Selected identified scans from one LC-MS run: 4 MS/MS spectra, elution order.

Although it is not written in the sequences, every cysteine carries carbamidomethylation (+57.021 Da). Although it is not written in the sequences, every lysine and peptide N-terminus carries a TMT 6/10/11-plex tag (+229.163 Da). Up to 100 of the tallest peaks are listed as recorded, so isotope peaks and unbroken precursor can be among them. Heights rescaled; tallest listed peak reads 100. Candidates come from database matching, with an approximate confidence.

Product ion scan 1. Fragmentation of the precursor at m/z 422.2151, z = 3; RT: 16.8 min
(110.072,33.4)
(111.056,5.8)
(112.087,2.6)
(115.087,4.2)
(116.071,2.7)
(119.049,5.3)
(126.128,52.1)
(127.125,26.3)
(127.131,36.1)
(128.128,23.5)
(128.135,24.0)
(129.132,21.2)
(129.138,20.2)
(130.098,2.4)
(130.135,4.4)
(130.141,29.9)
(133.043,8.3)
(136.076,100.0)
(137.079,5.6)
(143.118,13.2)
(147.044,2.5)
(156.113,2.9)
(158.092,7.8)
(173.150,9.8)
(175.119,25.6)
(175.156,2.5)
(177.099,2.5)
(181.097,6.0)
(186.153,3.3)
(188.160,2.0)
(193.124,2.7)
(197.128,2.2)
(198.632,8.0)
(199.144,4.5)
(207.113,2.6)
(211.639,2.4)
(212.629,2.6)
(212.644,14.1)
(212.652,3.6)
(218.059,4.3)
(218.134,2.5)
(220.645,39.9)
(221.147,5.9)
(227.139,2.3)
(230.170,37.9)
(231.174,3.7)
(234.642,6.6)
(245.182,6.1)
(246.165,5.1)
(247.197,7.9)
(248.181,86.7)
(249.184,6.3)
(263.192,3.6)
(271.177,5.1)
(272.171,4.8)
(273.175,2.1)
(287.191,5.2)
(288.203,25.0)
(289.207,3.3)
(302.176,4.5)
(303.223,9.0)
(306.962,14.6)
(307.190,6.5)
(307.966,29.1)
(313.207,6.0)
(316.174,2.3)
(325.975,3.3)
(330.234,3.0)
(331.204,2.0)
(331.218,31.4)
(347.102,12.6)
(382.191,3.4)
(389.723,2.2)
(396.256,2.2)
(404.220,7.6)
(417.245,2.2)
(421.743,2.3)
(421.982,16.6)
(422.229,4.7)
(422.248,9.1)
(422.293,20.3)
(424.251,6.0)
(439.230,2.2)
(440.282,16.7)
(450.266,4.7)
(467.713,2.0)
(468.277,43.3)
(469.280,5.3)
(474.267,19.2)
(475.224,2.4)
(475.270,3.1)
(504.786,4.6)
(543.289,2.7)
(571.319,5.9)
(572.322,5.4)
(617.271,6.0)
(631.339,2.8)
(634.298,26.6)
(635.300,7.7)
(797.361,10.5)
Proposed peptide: THYCGELR
ID confidence: 99%
Also possible: none
Fragment ions: 136.076 -> immonium Y, 126.128 -> tag reporter, 468.277 -> b2, 230.170 -> tag ion, 127.131 -> tag reporter, 110.072 -> immonium H, 331.218 -> b1, 130.141 -> tag reporter, 634.298 -> y5, 127.125 -> tag reporter, 175.119 -> y1, 288.203 -> y2, 128.135 -> tag reporter, 128.128 -> tag reporter, 129.132 -> tag reporter, 129.138 -> tag reporter, 474.267 -> y4, 440.282 -> a2, 347.102 -> int. CGE, 797.361 -> y6, 303.223 -> a1, 133.043 -> immonium C(cam), 158.092 -> y1-NH3, 635.300 -> y5 13C, 234.642 -> b2^2, 617.271 -> y5-NH3, 137.079 -> immonium Y 13C, 469.280 -> b2 13C, 271.177 -> y2-NH3, 450.266 -> b2-H2O, 130.135 -> tag reporter, 218.059 -> int. CG, 231.174 -> tag ion 13C, 289.207 -> y2 13C, 475.270 -> y4 13C, 631.339 -> b3, 112.087 -> immonium R-NH3, 316.174 -> b3^2, 417.245 -> y3, 467.713 -> y7^2

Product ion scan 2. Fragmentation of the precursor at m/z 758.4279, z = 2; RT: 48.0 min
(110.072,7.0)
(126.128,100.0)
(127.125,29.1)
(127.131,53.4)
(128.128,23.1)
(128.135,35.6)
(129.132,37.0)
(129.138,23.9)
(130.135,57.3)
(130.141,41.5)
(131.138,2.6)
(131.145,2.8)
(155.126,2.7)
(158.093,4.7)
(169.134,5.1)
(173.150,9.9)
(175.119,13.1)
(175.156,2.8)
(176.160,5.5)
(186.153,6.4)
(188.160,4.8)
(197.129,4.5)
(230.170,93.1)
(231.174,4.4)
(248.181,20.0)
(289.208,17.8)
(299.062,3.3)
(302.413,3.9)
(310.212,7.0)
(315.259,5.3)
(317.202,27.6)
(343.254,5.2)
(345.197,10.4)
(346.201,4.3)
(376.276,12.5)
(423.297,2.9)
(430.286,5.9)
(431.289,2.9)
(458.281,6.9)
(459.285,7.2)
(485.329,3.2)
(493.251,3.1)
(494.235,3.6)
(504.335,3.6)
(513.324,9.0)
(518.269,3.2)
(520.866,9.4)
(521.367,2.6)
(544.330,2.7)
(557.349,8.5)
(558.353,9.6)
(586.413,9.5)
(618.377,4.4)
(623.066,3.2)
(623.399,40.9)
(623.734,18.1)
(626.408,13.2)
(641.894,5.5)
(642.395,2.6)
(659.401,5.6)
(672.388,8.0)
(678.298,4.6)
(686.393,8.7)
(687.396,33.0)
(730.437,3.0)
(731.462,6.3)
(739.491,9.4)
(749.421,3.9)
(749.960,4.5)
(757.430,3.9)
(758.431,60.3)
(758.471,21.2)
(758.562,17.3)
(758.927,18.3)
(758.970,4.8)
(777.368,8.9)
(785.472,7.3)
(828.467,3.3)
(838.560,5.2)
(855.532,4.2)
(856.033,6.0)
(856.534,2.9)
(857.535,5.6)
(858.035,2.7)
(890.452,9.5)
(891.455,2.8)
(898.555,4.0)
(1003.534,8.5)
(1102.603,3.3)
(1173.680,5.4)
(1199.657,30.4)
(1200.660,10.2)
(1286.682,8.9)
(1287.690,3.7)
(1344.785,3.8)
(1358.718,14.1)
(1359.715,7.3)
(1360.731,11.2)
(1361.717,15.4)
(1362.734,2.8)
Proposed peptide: SPVIIVCASGGAR
ID confidence: 99%
Also possible: none
Fragment ions: 126.128 -> tag reporter, 230.170 -> tag ion, 758.431 -> prec^2, 130.135 -> tag reporter, 127.131 -> tag reporter, 130.141 -> tag reporter, 129.132 -> tag reporter, 128.135 -> tag reporter, 1199.657 -> y12, 127.125 -> tag reporter, 317.202 -> b1, 129.138 -> tag reporter, 128.128 -> tag reporter, 758.927 -> prec^2 13C, 289.208 -> a1, 626.408 -> b4, 175.119 -> y1, 1200.660 -> y12 13C, 890.452 -> y9, 739.491 -> b5, 513.324 -> b3, 777.368 -> y8, 1003.534 -> y10, 310.212 -> int. PVI, 838.560 -> b6, 158.093 -> y1-NH3, 678.298 -> y7, 231.174 -> tag ion 13C, 749.421 -> prec-H2O^2, 1102.603 -> y11, 485.329 -> a3, 518.269 -> y6, 423.297 -> int. PVII, 891.455 -> y9 13C, 131.145 -> tag reporter, 131.138 -> tag reporter

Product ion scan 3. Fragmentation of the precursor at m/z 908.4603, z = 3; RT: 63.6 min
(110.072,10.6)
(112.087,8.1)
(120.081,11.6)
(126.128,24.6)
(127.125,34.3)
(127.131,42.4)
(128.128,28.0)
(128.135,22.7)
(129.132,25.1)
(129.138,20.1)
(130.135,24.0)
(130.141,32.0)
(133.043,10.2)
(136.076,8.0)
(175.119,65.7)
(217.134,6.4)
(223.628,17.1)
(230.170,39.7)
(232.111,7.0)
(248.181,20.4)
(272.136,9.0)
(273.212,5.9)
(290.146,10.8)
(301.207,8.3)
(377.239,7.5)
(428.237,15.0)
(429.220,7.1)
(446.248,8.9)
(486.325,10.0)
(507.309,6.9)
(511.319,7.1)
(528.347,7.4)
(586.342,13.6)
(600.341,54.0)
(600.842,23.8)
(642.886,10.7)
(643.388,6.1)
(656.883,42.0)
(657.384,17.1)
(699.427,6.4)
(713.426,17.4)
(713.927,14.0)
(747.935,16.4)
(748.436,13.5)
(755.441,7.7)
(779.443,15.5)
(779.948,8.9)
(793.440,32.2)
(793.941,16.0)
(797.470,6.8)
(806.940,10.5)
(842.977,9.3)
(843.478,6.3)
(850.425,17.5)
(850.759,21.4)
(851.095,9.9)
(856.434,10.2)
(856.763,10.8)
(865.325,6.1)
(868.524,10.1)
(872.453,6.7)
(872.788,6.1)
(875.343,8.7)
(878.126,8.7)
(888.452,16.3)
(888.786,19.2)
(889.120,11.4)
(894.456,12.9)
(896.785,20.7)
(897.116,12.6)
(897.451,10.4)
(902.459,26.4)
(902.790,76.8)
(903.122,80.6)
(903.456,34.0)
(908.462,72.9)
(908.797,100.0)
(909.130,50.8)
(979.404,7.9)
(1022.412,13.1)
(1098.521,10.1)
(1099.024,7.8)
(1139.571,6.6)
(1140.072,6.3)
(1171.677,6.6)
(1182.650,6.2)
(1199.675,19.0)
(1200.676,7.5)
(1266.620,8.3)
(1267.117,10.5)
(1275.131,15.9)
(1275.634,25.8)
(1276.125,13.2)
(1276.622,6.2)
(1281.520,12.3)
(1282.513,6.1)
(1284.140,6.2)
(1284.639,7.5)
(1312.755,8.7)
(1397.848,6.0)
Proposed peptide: AARPFIQGELICVFGCGGDRDR
ID confidence: 99%
Also possible: none
Fragment ions: 908.797 -> prec^3 13C, 903.122 -> prec-NH3^3 13C, 902.790 -> prec-NH3^3, 908.462 -> prec^3, 175.119 -> y1, 600.341 -> b9^2, 909.130 -> prec^3 13C2, 127.131 -> tag reporter, 656.883 -> b10^2, 230.170 -> tag ion, 127.125 -> tag reporter, 903.456 -> prec-NH3^3 13C2, 793.440 -> b12^2, 130.141 -> tag reporter, 128.128 -> tag reporter, 902.459 -> prec-H2O^3, 1275.634 -> b21^2 13C, 129.132 -> tag reporter, 126.128 -> tag reporter, 130.135 -> tag reporter, 600.842 -> b9^2 13C, 128.135 -> tag reporter, 129.138 -> tag reporter, 1199.675 -> b9, 713.426 -> b11^2, 223.628 -> y3^2, 657.384 -> b10^2 13C, 793.941 -> b12^2 13C, 1275.131 -> b21^2, 428.237 -> y3-H2O, 713.927 -> b11^2 13C, 1276.125 -> b21^2 13C2, 1022.412 -> y9-NH3, 1281.520 -> y11-NH3, 120.081 -> immonium F, 290.146 -> y2, 1267.117 -> b21-NH3^2 13C, 133.043 -> immonium C(cam), 868.524 -> b6-NH3, 1098.521 -> y19^2, 842.977 -> b13^2, 272.136 -> y2-H2O, 446.248 -> y3, 875.343 -> y8-NH3, 1312.755 -> b10, 1266.620 -> b21-NH3^2, 301.207 -> b1, 112.087 -> immonium R-NH3, 1099.024 -> y19^2 13C, 755.441 -> b5-NH3, 1200.676 -> b9 13C, 528.347 -> b3, 511.319 -> b3-NH3, 429.220 -> y3-NH3, 507.309 -> b7^2, 1171.677 -> a9, 1139.571 -> b19^2, 843.478 -> b13^2 13C, 1140.072 -> b19^2 13C, 1276.622 -> b21^2 13C3, 1182.650 -> b9-NH3, 1282.513 -> y11-NH3 13C, 273.212 -> a1

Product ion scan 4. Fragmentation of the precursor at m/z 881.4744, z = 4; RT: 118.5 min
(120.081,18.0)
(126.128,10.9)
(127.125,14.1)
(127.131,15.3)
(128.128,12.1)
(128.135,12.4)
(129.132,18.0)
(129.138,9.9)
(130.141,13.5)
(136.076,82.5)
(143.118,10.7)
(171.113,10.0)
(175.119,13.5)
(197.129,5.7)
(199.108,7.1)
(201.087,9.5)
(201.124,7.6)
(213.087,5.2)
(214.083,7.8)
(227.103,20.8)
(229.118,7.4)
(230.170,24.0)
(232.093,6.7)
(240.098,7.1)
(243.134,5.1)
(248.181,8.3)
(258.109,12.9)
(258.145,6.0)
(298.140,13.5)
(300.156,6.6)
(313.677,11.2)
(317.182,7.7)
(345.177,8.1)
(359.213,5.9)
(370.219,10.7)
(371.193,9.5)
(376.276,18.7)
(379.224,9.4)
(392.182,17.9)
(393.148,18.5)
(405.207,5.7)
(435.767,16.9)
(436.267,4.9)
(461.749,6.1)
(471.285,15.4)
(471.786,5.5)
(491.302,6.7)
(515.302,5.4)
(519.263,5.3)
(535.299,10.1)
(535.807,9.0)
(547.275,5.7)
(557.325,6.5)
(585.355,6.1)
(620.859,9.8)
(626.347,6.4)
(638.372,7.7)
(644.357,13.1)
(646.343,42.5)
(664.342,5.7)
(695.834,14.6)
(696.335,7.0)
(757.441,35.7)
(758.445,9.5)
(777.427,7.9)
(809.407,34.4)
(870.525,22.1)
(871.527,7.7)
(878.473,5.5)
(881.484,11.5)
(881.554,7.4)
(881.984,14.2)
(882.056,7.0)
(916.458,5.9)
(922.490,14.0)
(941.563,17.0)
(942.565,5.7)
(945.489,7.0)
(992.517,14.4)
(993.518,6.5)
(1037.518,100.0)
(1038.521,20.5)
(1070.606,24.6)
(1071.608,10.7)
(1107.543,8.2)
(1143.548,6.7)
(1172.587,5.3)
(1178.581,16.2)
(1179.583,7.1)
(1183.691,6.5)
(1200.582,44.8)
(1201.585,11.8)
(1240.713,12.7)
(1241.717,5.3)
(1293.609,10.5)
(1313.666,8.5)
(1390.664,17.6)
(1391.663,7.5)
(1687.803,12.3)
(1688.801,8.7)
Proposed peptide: AQQSLLAELGIEQILPEAPNADNTLENFVR
ID confidence: 99%
Also possible: none
Fragment ions: 757.441 -> b5, 1070.606 -> b8, 230.170 -> tag ion, 870.525 -> b6, 129.132 -> tag reporter, 120.081 -> immonium F, 941.563 -> b7, 1178.581 -> y10, 127.131 -> tag reporter, 992.517 -> y8, 127.125 -> tag reporter, 130.141 -> tag reporter, 175.119 -> y1, 298.140 -> int. PEA, 644.357 -> b4, 1240.713 -> b10, 128.135 -> tag reporter, 128.128 -> tag reporter, 126.128 -> tag reporter, 1071.608 -> b8 13C, 535.299 -> y4, 129.138 -> tag reporter, 371.193 -> int. IEQ, 758.445 -> b5 13C, 1107.543 -> y9, 777.427 -> y6, 871.527 -> b6 13C, 1179.583 -> y10 13C, 300.156 -> int. ELG, 557.325 -> b3, 1183.691 -> b9, 993.518 -> y8 13C, 626.347 -> b4-H2O, 942.565 -> b7 13C, 664.342 -> y5, 878.473 -> y7, 1241.717 -> b10 13C

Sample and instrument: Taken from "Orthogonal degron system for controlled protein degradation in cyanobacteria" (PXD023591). The sample under study is from Synechococcus elongatus PCC 7942 = FACHB-805. The study installs and optimizes an orthogonal degron system for inducible, controlled protein degradation in the cyanobacterium Synechococcus elongatus PCC 7942. Proteome-wide effects were assessed by TMT-labelled quantitative proteomics comparing uninduced cultures with cultures induced for 2 h and 4 h, three replicates each, all multiplexed in one run. Sample details: strain: PCC 7942; method: TMT labelling, nanoLC-MS/MS Q Exactive HF-X, HCD DDA; mixed conditions: uninduced, 2 h induced, 4 h induced degron system (3 replicates each). The digest was prepared with trypsin.